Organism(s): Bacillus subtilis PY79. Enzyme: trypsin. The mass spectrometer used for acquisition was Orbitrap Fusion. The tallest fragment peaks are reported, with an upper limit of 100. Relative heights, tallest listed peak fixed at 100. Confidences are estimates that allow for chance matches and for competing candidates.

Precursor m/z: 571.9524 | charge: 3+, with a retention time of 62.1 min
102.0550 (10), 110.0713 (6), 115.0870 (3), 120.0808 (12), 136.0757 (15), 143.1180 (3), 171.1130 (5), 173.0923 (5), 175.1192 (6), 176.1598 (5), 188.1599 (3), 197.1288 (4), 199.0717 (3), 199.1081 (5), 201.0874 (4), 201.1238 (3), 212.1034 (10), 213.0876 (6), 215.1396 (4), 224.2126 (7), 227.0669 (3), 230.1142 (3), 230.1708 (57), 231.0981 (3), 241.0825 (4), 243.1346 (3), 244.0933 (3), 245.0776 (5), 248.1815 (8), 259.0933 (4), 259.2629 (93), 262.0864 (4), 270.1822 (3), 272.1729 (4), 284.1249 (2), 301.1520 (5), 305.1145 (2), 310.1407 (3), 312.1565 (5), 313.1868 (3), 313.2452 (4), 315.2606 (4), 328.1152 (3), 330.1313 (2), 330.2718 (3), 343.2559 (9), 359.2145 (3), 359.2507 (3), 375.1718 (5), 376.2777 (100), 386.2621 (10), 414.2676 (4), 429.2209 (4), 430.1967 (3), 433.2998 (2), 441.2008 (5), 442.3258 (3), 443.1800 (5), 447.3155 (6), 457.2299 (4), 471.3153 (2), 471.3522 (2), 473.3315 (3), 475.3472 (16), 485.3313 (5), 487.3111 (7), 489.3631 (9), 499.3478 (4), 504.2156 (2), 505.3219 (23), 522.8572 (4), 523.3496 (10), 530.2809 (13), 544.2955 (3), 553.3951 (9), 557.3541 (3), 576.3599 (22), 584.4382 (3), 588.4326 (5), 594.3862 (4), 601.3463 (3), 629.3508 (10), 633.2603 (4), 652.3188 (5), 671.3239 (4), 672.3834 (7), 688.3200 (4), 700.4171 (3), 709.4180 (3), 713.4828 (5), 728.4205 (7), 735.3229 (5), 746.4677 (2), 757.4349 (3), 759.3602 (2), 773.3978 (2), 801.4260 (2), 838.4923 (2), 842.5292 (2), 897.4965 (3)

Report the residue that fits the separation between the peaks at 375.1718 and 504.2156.
For a gap of 129.0438, the match is glutamate (E), with residue mass 129.0426.

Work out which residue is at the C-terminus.
Lysine, symbol K.

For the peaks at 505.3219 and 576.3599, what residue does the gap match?
The two peaks differ by 71.0380; this matches alanine (A), residue mass 71.0371.

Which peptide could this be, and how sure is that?
M[Oxidation]NIEEFTSGLAEK[TMT6plex] [90%]

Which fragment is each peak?
- 102.0550: Imm-E
- 120.0808: Imm-F
- 230.1708: cleaved tag
- 262.0864: b2
- 359.2507: y1-NH3
- 375.1718: b3
- 376.2777: y1
- 487.3111: y2-H2O
- 504.2156: b4
- 505.3219: y2
- 576.3599: y3
- 633.2603: b5
- 746.4677: y5